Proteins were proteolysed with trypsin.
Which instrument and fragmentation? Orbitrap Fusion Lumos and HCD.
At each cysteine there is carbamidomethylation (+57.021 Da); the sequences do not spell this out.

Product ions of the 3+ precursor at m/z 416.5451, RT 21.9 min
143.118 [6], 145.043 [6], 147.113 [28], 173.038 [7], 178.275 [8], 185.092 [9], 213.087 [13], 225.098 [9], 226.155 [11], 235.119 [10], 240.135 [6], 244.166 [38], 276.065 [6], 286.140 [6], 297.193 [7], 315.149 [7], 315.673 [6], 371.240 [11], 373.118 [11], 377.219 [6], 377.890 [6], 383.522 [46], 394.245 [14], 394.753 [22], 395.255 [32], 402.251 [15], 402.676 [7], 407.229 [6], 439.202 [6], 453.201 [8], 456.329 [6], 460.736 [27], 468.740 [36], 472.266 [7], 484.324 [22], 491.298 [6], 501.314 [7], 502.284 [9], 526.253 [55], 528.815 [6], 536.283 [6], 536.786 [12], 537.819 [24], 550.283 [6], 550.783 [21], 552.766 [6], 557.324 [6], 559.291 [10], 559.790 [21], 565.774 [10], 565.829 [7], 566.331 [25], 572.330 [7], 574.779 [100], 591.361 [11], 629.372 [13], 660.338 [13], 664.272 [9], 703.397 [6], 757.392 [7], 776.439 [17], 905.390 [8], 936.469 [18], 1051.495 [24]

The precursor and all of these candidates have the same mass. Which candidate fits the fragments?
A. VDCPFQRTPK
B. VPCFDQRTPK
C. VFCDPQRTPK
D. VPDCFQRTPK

D fits best. Count of matched b and y ions: 6 for A, 7 for B, 5 for C and 10 for D.

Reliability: firm
What each peak is:
  147.113 y1
  226.155 y2-H2O
  244.166 y2
  373.118 internal PDC
  383.522 y9+++
  468.740 y7++
  501.314 y4
  526.253 y8++
  565.774 y9-H2O++
  574.779 y9++
  629.372 y5
  776.439 y6
  936.469 y7
  1051.495 y8